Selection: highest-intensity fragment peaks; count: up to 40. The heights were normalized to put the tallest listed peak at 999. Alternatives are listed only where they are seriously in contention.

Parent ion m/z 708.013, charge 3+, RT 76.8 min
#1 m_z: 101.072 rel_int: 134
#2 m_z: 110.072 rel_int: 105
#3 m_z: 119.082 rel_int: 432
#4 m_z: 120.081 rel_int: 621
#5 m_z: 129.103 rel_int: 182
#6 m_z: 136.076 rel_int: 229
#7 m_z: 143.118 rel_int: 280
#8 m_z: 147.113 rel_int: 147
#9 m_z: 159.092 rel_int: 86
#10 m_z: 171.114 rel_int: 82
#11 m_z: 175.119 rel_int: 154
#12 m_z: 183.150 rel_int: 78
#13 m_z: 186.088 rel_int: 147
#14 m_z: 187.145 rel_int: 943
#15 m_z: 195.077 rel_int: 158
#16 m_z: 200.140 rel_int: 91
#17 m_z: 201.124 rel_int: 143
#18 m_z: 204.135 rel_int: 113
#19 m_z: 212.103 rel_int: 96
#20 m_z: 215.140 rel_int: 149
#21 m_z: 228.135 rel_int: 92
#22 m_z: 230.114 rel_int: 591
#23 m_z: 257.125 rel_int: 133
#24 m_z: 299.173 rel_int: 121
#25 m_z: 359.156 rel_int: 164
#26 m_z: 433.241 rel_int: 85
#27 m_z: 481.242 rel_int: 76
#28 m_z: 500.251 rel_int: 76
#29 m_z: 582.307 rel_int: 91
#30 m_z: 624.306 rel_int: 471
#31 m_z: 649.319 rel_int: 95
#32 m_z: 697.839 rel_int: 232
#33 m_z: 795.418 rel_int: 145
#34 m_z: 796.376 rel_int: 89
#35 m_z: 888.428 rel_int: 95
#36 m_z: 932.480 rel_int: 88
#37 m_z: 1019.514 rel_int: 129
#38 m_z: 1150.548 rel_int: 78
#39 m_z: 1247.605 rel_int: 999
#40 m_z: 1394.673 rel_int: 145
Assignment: TQEAANLFPMSHNVLYMR
Conf.: very high
Lower-ranked matches: n/a
PTMs: none | Cleavages seen: 10 of 17 | From protein: Tetratricopeptide repeat protein 7B (TTC7B, Q86TV6) | Taxon: Homo sapiens | Measured neutral mass: 2121.017 Da | Stretches of unproven order: T1-Q2, A4-L7, N13-V14, L15-M17
Annotated peaks:
- y10, 1247.605
- F immonium, 120.081
- b2, 230.114
- y10^2, 624.306
- y11^2, 697.839
- Y immonium, 136.076
- b3, 359.156
- y1, 175.119
- int(AN), 186.088
- y11, 1394.673
- y6, 795.418
- Q immonium, 101.072
- int(AAN), 257.125
- y8, 1019.514
- int(ANL), 299.173
- H immonium, 110.072
- b2-H2O, 212.103
- int(NL), 228.135
- int(NL-CO), 200.140
- y4, 582.307
- y7, 932.480
- y9, 1150.548

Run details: The sample comes from Homo sapiens. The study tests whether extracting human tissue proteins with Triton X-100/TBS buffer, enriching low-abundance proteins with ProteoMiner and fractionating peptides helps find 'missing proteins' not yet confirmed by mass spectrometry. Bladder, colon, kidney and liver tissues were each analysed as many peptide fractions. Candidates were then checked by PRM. Experimental condition: material: kidney tissue; method: LC-MS/MS, Q Exactive HF. Fragmentation: HCD.